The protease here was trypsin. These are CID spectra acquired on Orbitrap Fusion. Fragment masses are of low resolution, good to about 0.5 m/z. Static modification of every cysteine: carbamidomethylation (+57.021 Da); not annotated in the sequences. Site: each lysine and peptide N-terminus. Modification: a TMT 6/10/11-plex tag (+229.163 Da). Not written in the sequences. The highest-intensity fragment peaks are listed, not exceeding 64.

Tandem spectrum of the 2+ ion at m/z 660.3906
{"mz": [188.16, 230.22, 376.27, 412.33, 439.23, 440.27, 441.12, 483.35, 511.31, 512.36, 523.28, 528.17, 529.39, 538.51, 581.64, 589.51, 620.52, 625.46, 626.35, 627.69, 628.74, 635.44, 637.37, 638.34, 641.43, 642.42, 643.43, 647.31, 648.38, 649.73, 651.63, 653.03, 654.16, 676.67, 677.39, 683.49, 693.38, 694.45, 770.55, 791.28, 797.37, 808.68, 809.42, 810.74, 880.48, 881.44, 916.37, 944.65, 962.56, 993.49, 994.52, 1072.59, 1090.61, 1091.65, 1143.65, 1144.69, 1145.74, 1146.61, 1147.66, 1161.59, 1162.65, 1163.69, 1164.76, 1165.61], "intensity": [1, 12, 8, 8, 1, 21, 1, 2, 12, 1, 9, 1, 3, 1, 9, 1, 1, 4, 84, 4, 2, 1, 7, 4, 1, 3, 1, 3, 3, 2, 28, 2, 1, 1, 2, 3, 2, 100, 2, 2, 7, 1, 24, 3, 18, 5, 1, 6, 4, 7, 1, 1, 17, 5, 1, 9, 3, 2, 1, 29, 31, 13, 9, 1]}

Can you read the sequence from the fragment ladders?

Neutral mass 1318.767 Da (precursor m/z 660.3906, 2+).

y series, C-terminal residue first, counted from water plus a proton (19.018):
y1 376.27: +357.25 = K(+229.16)
y2 523.28: +147.01 = F
y3 637.37: +114.09 = N
y4 694.45: +57.08 = G
y5 809.42: +114.97 = D
y6 880.48: +71.06 = A
y7 993.49: +113.01 = L/I
Remainder from the last y ion to MH+: 326.28 = P with the terminal +229.16

b series (read from the N-terminus; start 1.007, a proton):
b2 440.27: +439.26 = a gap (could be L/I + P, after taking off the terminal +229.16, in either order)
b3 511.31: +71.04 = A
b4 626.35: +115.04 = D
b5 683.49: +57.14 = G
b6 797.37: +113.88 = N
b7 944.65: +147.28 = F
MH+ minus water minus the last b ion: 357.11 = K(+229.16)

For the matched peptide, PLADGNFK, the calculated mass is 1318.765 Da. These steps cannot tell L from I.

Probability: 99%
Peak annotations: 376.27: y1; 412.33: a2; 440.27: b2; 441.12: b2 isotope; 483.35: a3; 511.31: b3; 512.36: b3 isotope; 523.28: y2; 626.35: b4; 637.37: y3; 651.63: parent-H2O²⁺; 683.49: b5; 694.45: y4; 797.37: b6; 809.42: y5; 880.48: y6; 881.44: y6 isotope; 944.65: b7; 993.49: y7; 994.52: y7 isotope